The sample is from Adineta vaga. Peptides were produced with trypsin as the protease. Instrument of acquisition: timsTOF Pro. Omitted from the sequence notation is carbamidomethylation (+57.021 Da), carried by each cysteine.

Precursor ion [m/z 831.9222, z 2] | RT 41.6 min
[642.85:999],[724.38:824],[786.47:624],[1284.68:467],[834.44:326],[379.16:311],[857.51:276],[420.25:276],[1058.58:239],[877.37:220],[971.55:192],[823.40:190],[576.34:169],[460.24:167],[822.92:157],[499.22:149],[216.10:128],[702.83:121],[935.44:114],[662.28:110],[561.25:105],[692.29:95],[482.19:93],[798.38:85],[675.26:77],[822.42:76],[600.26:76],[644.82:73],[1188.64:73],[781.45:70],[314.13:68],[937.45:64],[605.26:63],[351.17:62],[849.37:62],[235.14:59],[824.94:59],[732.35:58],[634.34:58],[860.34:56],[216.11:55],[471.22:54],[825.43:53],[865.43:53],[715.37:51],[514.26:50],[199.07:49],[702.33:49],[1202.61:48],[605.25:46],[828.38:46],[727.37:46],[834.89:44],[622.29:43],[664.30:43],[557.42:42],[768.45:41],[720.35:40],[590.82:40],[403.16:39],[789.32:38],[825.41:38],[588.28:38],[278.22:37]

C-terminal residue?
It is lysine (K).

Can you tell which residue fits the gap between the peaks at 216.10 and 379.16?
Delta = 163.06; match: tyrosine (Y) (residue mass 163.06).

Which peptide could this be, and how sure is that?
TNYPESNAPLGVSVSK 0.99

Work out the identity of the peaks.
y_13^2+ (642.85), y_14^2+ (724.38), y_8 (786.47), y_13 (1284.68), b_3 (379.16), y_9 (857.51), y_4 (420.25), y_11 (1058.58), b_8 (877.37), y_10 (971.55), precursor-17^2+ (823.40), y_6 (576.34), precursor-18^2+ (822.92), int PESNA (499.22), b_2 (216.10), b_6 (692.29), b_6-17 (675.26), int PES (314.13), b_5 (605.26), a_3 (351.17), a_8 (849.37), y_13-17^2+ (634.34), b_8-17 (860.34), y_14-18^2+ (715.37), b_2-17 (199.07), y_8-18 (768.45), b_7-17 (789.32)

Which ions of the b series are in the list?
b2, b3, b5, b6 and b8.

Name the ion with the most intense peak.
At m/z 642.85: y_13^2+, corresponding to the last 13 residues (PESNAPLGVSVSK), charge 2+.